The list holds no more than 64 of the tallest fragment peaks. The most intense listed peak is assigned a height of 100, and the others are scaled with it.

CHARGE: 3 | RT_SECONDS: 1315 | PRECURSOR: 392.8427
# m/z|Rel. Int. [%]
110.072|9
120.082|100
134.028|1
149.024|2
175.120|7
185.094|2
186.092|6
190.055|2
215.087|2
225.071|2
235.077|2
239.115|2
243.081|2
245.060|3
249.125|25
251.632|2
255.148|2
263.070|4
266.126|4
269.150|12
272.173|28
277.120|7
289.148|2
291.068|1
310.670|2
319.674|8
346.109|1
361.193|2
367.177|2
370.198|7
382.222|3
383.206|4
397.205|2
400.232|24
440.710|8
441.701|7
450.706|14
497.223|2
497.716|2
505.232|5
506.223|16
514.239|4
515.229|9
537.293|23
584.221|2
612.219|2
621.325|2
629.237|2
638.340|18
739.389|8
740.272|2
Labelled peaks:
ion	m/z
y1 +R	175.120
y2 +P	272.173
y3 +Q	400.232
y4 +H	537.293
y4(2+)	269.150
y5 +T	638.340
y5(2+)	319.674
y6 +T	739.389
y6(2+)	370.198
b2 +FE	277.120
y2-NH3	255.148
y3-H2O	382.222
y3-NH3	383.206
y5-H2O(2+)	310.670
y6-H2O(2+)	361.193
y7-NH3(2+)	441.701
y8-NH3(2+)	506.223
a2	249.125
internal TH	239.115
internal HQ	266.126
internal THQ	367.177
Imm-H	110.072
Imm-F	120.082
Best candidate: FEC[Carbamidomethyl]TTHQPR selected as M+1, probability 90%
Chemical formula: C49H74N16O16S; Theoretical neutral mass: 1174.5189 Da; Matched intensity: 78%; Bonds covered: 7 of 8; Protein match: Progonadoliberin-1 (GNRH1, P01148); Location: 61-69; Taxon: Homo sapiens; Precursor neutral mass: 1175.506 Da (M+1 peak)

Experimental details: The sample analysed here came from Homo sapiens. The peptides come from proteins digested with trypsin. Precursors were fragmented using HCD.